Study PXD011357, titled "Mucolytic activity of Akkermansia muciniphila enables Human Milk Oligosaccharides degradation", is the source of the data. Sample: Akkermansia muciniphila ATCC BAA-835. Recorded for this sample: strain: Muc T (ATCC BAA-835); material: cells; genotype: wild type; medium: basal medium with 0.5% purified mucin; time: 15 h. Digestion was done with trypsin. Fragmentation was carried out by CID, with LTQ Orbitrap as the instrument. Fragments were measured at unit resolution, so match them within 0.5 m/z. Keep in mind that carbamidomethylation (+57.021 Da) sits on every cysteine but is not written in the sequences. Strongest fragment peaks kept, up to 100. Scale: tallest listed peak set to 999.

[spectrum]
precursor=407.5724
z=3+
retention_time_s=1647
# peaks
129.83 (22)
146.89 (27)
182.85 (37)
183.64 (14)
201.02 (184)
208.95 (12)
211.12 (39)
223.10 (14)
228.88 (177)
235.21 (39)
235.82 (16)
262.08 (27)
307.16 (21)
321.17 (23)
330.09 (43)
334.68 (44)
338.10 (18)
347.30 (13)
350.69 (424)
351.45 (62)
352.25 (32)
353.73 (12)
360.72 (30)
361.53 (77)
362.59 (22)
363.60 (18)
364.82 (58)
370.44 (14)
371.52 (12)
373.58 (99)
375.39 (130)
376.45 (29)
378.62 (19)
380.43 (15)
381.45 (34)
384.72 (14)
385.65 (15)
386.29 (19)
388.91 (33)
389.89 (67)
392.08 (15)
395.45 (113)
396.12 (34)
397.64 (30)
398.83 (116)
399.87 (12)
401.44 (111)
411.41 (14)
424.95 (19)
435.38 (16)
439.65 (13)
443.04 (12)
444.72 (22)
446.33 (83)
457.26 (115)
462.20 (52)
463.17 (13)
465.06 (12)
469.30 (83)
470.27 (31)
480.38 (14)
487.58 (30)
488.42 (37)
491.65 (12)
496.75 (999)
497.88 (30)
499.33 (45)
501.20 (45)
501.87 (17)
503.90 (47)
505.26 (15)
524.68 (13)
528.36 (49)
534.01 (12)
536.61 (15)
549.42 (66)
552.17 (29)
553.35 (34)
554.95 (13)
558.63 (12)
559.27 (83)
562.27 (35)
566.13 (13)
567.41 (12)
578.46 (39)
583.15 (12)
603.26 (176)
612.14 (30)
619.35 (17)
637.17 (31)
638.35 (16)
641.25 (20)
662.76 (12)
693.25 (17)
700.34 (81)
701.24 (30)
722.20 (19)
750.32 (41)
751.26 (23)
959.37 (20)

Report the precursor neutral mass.
Taking the proton mass 1.00728 off the m/z and then multiplying by 3 gives 1219.695 Da.

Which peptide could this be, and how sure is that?
  DLTLHIAAAAPK, probability 0.99

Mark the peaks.
a2 201.02; b2-H2O 211.12; b2 or y5²⁺ 228.88; y7²⁺ 321.17; b3 330.09; b7-H2O²⁺ 373.58; y8²⁺ 389.89; y9²⁺ 446.33; y5 457.26; y10²⁺ 496.75; y6 528.36; y11²⁺ 553.35; b5-H2O 562.27; y7 641.25

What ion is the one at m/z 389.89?
m/z 389.89, ion y8²⁺, the last 8 residues (HIAAAAPK), charge 2+.

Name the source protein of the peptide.
Elongation factor Ts (tsf, B2UPX5), residues 189 to 200.

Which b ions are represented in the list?
b3.

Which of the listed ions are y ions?
y5, y6, y7, y8, y9, y10 and y11.